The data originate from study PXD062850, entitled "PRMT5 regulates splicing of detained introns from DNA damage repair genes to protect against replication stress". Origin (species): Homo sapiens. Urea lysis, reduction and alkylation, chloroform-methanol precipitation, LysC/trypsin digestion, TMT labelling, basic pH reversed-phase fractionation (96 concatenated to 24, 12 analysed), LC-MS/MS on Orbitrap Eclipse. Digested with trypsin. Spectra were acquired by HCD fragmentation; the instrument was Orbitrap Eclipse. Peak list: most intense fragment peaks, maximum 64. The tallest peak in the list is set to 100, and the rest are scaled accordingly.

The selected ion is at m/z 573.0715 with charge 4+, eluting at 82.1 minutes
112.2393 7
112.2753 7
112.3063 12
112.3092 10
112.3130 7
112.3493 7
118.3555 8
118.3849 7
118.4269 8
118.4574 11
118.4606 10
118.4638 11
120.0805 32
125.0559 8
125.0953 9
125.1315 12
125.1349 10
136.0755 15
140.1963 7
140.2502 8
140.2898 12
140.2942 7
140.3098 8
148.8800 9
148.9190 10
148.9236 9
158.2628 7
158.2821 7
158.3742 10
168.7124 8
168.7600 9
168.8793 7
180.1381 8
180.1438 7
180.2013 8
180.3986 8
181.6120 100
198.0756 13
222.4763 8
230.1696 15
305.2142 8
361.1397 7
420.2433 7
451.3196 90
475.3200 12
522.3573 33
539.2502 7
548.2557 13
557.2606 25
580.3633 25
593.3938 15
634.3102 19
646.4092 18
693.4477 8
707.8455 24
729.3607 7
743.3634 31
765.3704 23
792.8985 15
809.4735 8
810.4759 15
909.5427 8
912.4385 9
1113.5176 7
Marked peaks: y1 (451.3196) | y2 (580.3633) | y3 (693.4477) | b1 (420.2433) | b6 (765.3704) | b7 (912.4385) | b9 (1113.5176) | immonium F (120.0805) | tag ion (305.2142)
Rank 1: (tmtpro)-DSGSGGFNSLISAVLEK(tmtpro)
Conf.: 0.90
Modified residues: a TMTpro tag on the N-terminus and a TMTpro tag on K17; Elemental formula: C88[13C]14H167N21[15N]4O33; Precursor error: +2.6 ppm; Cleavages seen: 7 of 16; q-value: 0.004; Source protein: Zinc finger and BTB domain-containing protein 40 (ZBTB40, Q9NUA8); Position in protein: 508-524; Protein's organism: Homo sapiens; Residues whose order the peaks leave open: S2-G6, N8-S9, L10-V14